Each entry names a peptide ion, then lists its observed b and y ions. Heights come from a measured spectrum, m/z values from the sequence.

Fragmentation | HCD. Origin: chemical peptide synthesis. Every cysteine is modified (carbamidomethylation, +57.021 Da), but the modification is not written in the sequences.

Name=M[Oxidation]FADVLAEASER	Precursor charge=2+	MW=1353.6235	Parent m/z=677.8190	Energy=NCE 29
Product m/z	Int.	annotation
175.119	10.0	y1
295.111	77.0	b2
304.162	3.0	y2
366.148	64.0	b3
391.194	12.0	y3
462.231	27.0	y4
481.175	50.0	b4
580.244	23.0	b5
591.273	32.0	y5
662.310	87.0	y6
693.328	7.0	b6
764.365	3.0	b7
775.394	100.0	y7
874.463	33.0	y8
893.407	2.0	b8
989.490	70.0	y9
1060.527	76.0	y10
1207.595	9.0	y11

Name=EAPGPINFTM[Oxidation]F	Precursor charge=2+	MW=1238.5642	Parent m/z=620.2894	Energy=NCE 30
Product m/z	Int.	annotation
166.086	96.0	y1
201.087	27.0	b2
313.122	100.0	y2
414.169	56.0	y3
561.238	17.0	y4
565.298	14.0	b6
675.281	16.0	y5
679.341	8.0	b7
826.409	13.0	b8
885.417	7.0	y7
927.457	16.0	b9
942.439	4.0	y8
1039.492	25.0	y9

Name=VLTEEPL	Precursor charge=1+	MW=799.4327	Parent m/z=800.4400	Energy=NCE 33
Product m/z	Int.	annotation
132.102	17.0	y1
213.160	25.0	b2
229.155	100.0	y2
314.207	12.0	b3
443.250	10.0	b4
572.293	11.0	b5

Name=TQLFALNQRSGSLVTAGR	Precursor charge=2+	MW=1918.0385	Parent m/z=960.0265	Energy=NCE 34
Product m/z	Int.	annotation
175.119	47.0	y1
230.114	100.0	b2
232.140	12.0	y2
303.178	9.0	y3
343.198	52.0	b3
404.225	26.0	y4
490.266	8.0	b4
503.294	10.0	y5
561.303	15.0	b5
566.315	6.0	y11²⁺
623.337	5.0	y12²⁺
652.341	7.0	b12²⁺
674.387	6.0	b6
679.879	7.0	y13²⁺
715.397	4.0	y14²⁺
760.431	13.0	y8
788.931	7.0	y15²⁺
845.473	12.0	y16²⁺
847.463	32.0	y9
909.503	9.0	y17²⁺
916.489	9.0	b8
1072.590	9.0	b9
1131.623	6.0	y11
1515.828	4.0	b14
1744.934	11.0	b17

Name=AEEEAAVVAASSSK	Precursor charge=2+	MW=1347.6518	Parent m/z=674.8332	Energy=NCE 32
Product m/z	Int.	annotation
147.113	12.0	y1
201.087	96.0	b2
234.145	12.0	y2
321.177	21.0	y3
330.130	49.0	b3
408.209	38.0	y4
459.172	13.0	b4
479.246	42.0	y5
530.209	12.0	b5
550.283	66.0	y6
601.246	17.0	b6
649.352	100.0	y7
700.315	5.0	b7
748.420	76.0	y8
819.457	88.0	y9
890.494	70.0	y10
1019.537	34.0	y11
1148.579	32.0	y12

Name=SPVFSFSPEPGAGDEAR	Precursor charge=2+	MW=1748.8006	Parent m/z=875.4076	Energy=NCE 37
Product m/z	Int.	annotation
175.119	17.0	y1
185.092	54.0	b2
246.156	30.0	y2
284.160	55.0	b3
375.199	44.0	y3
386.683	6.0	y8²⁺
431.229	18.0	b4
451.204	3.0	y9²⁺
490.226	2.0	y4
518.261	7.0	b5
547.247	7.0	y5
618.284	5.0	y6
665.329	2.0	b6
675.306	6.0	y7
772.358	100.0	y8
901.401	5.0	y9
998.454	74.0	y10
1085.486	37.0	y11
1232.554	21.0	y12
1319.586	29.0	y13
1466.655	17.0	y14
1565.723	4.0	y15

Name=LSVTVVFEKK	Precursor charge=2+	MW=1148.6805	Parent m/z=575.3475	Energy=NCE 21
Product m/z	Int.	annotation
147.113	18.0	y1
201.123	41.0	b2
275.208	41.0	y2
300.192	9.0	b3
401.239	19.0	b4
404.250	7.0	y3
425.755	9.0	y7²⁺
475.289	100.0	y8²⁺
500.308	12.0	b5
518.805	64.0	y9²⁺
551.319	30.0	y4
599.376	6.0	b6
650.387	58.0	y5
746.445	2.0	b7
749.456	36.0	y6
850.503	82.0	y7
875.487	9.0	b8
949.572	35.0	y8
1003.582	5.0	b9
1036.604	19.0	y9

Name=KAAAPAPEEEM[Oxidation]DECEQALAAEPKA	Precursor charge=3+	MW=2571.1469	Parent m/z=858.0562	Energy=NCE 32
Product m/z	Int.	annotation
200.139	3.0	b2
218.150	15.0	y2
271.176	10.0	b3
315.203	100.0	y3
342.214	42.0	b4
433.224	1.0	b9²⁺
439.266	5.0	b5
444.245	14.0	y4
497.746	2.0	b10²⁺
510.303	48.0	b6
515.282	20.0	y5
571.263	1.0	b11²⁺
586.320	36.0	y6
607.356	1.0	b7
628.777	3.0	b12²⁺
693.298	3.0	b13²⁺
699.404	18.0	y7
736.399	9.0	b8
770.441	19.0	y8
773.313	1.0	b14²⁺
837.835	3.0	b15²⁺
865.441	8.0	b9
898.499	11.0	y9
901.864	3.0	b16²⁺
937.383	6.0	b17²⁺
994.484	10.0	b10
1027.542	7.0	y10
1031.933	2.0	y18²⁺
1141.519	3.0	b11
1187.573	8.0	y11
1256.546	2.0	b12
1316.615	1.0	y12
1385.589	3.0	b13

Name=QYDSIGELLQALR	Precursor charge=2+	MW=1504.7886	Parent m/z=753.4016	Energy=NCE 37
Product m/z	Int.	annotation
175.119	15.0	y1
288.203	5.0	y2
292.129	4.0	b2
359.240	10.0	y3
407.156	3.0	b3
487.299	11.0	y4
494.188	2.0	b4
600.383	15.0	y5
713.467	24.0	y6
842.509	11.0	y7
899.531	100.0	y8
1012.615	17.0	y9
1099.647	24.0	y10
1214.674	32.0	y11
1377.737	5.0	y12